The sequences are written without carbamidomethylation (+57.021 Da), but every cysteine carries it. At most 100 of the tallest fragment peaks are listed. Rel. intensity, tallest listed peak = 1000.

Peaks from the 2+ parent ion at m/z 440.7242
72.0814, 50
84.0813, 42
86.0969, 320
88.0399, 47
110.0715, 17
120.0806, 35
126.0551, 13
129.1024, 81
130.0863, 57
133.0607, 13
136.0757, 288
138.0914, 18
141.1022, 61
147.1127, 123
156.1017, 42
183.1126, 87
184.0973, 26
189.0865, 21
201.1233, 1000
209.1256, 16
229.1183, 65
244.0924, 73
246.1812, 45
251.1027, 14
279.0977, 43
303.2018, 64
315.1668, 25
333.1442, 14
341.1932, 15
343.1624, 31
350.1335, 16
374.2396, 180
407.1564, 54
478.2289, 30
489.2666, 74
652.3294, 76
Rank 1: DLYDAGVK
Confidence: near certain
Modified residues: none | Bond coverage: 6 of 7 | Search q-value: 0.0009 | Measured neutral mass: 879.434 Da | Stretches of unproven order: D1-L2
Labelled peaks: 147.1127 = y1, 246.1812 = y2, 303.2018 = y3, 374.2396 = y4, 489.2666 = y5, 652.3294 = y6, 229.1183 = b2, 129.1024 = y1-H2O, 130.0863 = y1-NH3, 88.0399 = a1, 201.1233 = a2, 244.0924 = int DAG, 251.1027 = int YD-CO, 279.0977 = int YD, 343.1624 = int DAGV, 350.1335 = int YDA, 407.1564 = int YDAG, 72.0814 = imm V, 84.0813 = imm K-NH3, 86.0969 = imm L/I, 136.0757 = imm Y

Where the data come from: Organism(s): Homo sapiens. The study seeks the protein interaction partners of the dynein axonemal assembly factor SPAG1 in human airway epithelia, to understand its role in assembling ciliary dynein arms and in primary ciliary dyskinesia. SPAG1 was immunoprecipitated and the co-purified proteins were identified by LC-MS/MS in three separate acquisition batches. Cleavage enzyme: trypsin. MS/MS on Q Exactive HF, fragmentation by HCD.